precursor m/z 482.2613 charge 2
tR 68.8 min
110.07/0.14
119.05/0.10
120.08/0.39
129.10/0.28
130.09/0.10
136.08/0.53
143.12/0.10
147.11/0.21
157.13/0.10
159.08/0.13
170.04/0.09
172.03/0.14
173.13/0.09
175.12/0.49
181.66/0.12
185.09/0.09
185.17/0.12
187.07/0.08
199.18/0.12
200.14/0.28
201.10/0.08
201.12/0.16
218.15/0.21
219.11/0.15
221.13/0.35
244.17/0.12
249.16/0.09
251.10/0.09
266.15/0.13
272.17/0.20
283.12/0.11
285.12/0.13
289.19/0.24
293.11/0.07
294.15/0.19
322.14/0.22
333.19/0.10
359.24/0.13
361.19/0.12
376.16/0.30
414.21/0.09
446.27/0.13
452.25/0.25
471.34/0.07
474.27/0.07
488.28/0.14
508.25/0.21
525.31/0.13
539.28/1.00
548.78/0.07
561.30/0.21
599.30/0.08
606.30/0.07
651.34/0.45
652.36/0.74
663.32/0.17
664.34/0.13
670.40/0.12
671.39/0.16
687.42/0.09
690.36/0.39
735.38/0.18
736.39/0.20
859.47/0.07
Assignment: [-17.0265]-QTVLSYAAK, 99%
Formula: C44H70N10O14; Precursor error: +0.8 ppm; Explained intensity: 37%; Bonds covered: 6 of 8; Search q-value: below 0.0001; Source protein: Phthiodiolone/phenolphthiodiolone dimycocerosates ketoreductase (Rv2951c, P9WIB7); Position in protein: 308-316; Measured neutral mass: 962.508 Da
Marked peaks: 539.28 -> y5; 652.36 -> y6; 136.08 -> Y immonium; 200.14 -> y2-18; 129.10 -> y1-18; 452.25 -> y4; 289.19 -> y3; 322.14 -> internal-SYA; 218.15 -> y2; 147.11 -> y1; 294.15 -> b3-18; 201.12 -> y2-17; 130.09 -> y1-17; 185.09 -> a2
Probably mixed in: GTPHGGVYLDIASR, 3+, precursor 481.59. Ions: 159.08 -> b2; 175.12 -> y1; 333.19 -> y3; 446.27 -> y4; 561.30 -> y5; 606.30 -> b7

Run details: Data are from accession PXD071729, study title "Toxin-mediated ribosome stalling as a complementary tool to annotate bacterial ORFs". The sample was prepared from Mycobacterium tuberculosis H37Rv. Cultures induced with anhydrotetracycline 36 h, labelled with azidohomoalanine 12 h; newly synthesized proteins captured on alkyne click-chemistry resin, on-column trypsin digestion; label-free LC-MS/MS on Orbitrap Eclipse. Peptides were produced with trypsin as the protease. Source instrument: Orbitrap Eclipse.